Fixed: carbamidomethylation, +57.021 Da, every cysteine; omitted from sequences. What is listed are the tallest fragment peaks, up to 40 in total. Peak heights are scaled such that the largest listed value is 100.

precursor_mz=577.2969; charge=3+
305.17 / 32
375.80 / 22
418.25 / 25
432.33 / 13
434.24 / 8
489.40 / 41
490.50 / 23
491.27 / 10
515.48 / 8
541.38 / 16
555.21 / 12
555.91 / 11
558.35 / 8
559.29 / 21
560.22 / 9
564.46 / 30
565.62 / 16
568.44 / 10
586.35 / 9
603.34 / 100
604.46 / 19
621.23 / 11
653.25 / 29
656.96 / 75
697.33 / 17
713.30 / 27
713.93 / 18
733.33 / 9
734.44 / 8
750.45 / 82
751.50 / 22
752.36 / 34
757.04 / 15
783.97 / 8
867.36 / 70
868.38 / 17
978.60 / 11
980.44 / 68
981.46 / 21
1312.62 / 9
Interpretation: YPTGYAVDLFNALSAK
Assignment confidence: 99%
Cleavages seen: 9 of 15 | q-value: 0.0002 | Protein match: ATP-dependent zinc metalloprotease FtsH (ftsH, P9WQN3) | Protein positions: 83-98 | Organism: Mycobacterium tuberculosis | Residues the ladder does not order: Y1-A6, A15-K16
Peaks accounted for: 305.17 -> y3 | 375.80 -> y7^2+ | 418.25 -> y4 | 432.33 -> y8^2+ | 434.24 -> b8^2+ | 489.40 -> y5 | 555.21 -> b10-H2O^2+ | 564.46 -> b10^2+ | 586.35 -> y6-NH3 | 603.34 -> y6 | 604.46 -> y6 M+1 | 621.23 -> b11^2+ | 653.25 -> b6 | 656.96 -> b12^2+ | 713.30 -> b13^2+ | 733.33 -> y7-NH3 | 750.45 -> y7 | 751.50 -> y7 M+1 | 752.36 -> b7 | 757.04 -> b14^2+ | 867.36 -> b8 | 868.38 -> b8 M+1 | 978.60 -> y9 | 980.44 -> b9 | 981.46 -> b9 M+1 | 1312.62 -> b12

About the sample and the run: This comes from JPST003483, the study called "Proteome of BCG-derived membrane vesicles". Sample origin: Mycobacterium tuberculosis variant bovis BCG. Recorded for this sample: strain: BCG; material: membrane vesicles; extract: SDS-PAGE in-gel tryptic digest. The proteins underwent trypsin digestion. Measured on LTQ Orbitrap Velos Pro. Expect fragment mass errors of up to 0.5 m/z.